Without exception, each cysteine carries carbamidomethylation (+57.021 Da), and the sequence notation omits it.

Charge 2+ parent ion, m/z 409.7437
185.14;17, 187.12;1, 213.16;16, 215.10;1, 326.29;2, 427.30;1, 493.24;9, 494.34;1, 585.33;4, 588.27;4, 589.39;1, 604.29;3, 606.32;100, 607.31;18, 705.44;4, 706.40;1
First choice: IVLTGMGK, 0.99
Theoretical neutral mass: 817.4732 Da | Mass error: -0.4 ppm | Cleavages seen: 4 of 7 | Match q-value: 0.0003 | Source protein: D-arabinose 5-phosphate isomerase (B9G79_14465, A0A1Z3NB16) | Taxon: Bdellovibrio bacteriovorus | Precursor neutral mass: 817.473 Da | Residues whose order the peaks leave open: G5-K8
Fragment matches:
185.14	a(2)+
187.12	y(2)-NH3+
213.16	b(2)+
326.29	b(3)+
427.30	b(4)+
493.24	y(5)+
494.34	y(5)+ isotope
588.27	y(6)-H2O+
606.32	y(6)+
607.31	y(6)+ isotope
705.44	y(7)+
706.40	y(7)+ isotope

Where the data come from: The sample: organism: Bdellovibrio bacteriovorus; material: cells; extract: sucrose gradient top fraction (soluble cytosolic proteins); method: LTQ Orbitrap Velos, CID, 120 min stepped gradient. The digesting enzyme was trypsin. Tandem mass spectra were obtained by CID. Low-resolution MS/MS; allow 0.5 m/z on fragment masses.